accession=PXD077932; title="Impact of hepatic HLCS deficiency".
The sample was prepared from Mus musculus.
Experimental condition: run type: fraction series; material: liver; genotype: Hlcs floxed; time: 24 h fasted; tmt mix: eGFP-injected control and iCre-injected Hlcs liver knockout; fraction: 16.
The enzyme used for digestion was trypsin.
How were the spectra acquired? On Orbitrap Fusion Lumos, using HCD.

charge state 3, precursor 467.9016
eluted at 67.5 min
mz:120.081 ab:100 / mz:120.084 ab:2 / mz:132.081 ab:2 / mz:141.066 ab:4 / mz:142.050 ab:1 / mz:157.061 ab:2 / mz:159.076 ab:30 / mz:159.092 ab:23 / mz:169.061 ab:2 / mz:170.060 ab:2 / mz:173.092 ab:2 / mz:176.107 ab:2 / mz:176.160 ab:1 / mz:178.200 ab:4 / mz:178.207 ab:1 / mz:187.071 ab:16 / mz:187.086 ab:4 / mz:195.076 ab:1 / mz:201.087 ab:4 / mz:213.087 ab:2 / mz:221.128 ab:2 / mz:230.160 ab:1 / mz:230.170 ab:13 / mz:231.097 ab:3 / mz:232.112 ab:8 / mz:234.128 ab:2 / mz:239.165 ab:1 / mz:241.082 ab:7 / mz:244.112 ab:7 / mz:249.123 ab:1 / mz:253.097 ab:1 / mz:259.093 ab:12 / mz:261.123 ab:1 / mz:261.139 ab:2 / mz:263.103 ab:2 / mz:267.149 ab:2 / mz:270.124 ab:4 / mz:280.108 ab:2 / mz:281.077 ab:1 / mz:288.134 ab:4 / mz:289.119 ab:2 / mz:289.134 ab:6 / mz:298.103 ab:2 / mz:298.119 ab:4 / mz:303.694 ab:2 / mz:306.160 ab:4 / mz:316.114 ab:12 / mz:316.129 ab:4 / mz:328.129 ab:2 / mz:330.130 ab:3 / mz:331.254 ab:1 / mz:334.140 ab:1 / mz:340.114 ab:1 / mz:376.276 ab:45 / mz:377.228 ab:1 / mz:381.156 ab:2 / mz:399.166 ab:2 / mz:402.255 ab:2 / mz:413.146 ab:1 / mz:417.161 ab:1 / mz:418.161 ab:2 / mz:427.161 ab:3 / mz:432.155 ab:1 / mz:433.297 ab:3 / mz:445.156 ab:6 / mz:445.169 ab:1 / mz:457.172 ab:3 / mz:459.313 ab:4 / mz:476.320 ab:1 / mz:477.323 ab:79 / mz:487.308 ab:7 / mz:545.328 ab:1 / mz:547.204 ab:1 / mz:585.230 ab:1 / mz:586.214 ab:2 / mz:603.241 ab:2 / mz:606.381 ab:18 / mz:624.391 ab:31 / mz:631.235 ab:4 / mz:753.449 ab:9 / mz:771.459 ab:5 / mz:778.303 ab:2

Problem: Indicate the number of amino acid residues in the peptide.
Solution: It has 9 residues.

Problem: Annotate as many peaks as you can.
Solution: 376.28 is y(1), 477.32 is y(2), 239.17 is y(2)(2+), 624.39 is y(3), 771.46 is y(4), 187.07 is b(2), 316.11 is b(3), 445.16 is b(4), 631.24 is b(5), 778.30 is b(6), 459.31 is y(2)-H2O, 230.16 is y(2)-H2O(2+), 606.38 is y(3)-H2O, 303.69 is y(3)-H2O(2+), 753.45 is y(4)-H2O, 377.23 is y(4)-H2O(2+), 169.06 is b(2)-H2O, 298.10 is b(3)-H2O, 159.08 is a(2), 417.16 is a(4), 603.24 is a(5), 173.09 is AE-CO internal, 201.09 is AE internal, 221.13 is FT-CO internal, 231.10 is EE-CO internal, 241.08 is EE-H2O internal, 249.12 is FT internal, 259.09 is EE internal, 288.13 is EW-CO internal, 298.12 is EW-H2O internal, 316.13 is EW internal, 330.13 is AEE internal, 427.16 is EEW-H2O internal, 445.17 is EEW internal, 120.08 is immonium F, 159.09 is immonium W, 230.17 is cleaved tag

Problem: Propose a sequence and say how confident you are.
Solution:
1) DAEEWFFTK[TMT6plex] (prob. 99%)

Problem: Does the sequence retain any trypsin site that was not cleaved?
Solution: Zero.

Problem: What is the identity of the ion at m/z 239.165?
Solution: The ion at m/z 239.165 is y(2)(2+), corresponding to the last 2 residues (TK), charge 2+.

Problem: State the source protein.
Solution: Keratin, type I cytoskeletal 42 (Krt42, Q6IFX2), residues 280 to 288; the same sequence is also encoded elsewhere (other genes: 1).

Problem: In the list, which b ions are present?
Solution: b2, b3, b4, b5 and b6.